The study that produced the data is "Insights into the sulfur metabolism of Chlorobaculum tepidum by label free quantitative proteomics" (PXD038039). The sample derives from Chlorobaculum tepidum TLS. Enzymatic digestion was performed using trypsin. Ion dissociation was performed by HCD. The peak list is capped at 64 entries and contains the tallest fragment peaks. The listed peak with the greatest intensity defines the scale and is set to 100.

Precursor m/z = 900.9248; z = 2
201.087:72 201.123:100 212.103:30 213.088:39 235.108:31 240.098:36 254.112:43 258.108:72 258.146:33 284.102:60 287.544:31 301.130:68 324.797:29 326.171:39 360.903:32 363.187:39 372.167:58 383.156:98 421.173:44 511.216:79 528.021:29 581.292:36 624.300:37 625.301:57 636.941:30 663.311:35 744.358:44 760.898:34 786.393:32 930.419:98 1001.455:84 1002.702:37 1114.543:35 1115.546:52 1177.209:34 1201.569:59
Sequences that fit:
1. DIWNASLAGEYAFSEK - fairly confident
Monoisotopic mass: 1799.8366 Da; Cleavages seen: 7 of 15; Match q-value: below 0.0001; Protein match: Transporter (CT0395, Q8KFD2); Taxon: Chlorobaculum tepidum; Precursor neutral mass: 1799.835 Da; Residues the ladder does not order: D1-A5, G9-E10, A12-F13, S14-K16
Fragment ions:
y3: 363.19
y5: 581.29
y6: 744.36
y8: 930.42
y9: 1001.46
y10: 1114.54
y11: 1201.57
y2-H2O: 258.15
a2: 201.12
int. AGE-H2O: 240.10
int. AGE: 258.11
int. WNA: 372.17
int. AGEY: 421.17
int. EYAF: 511.22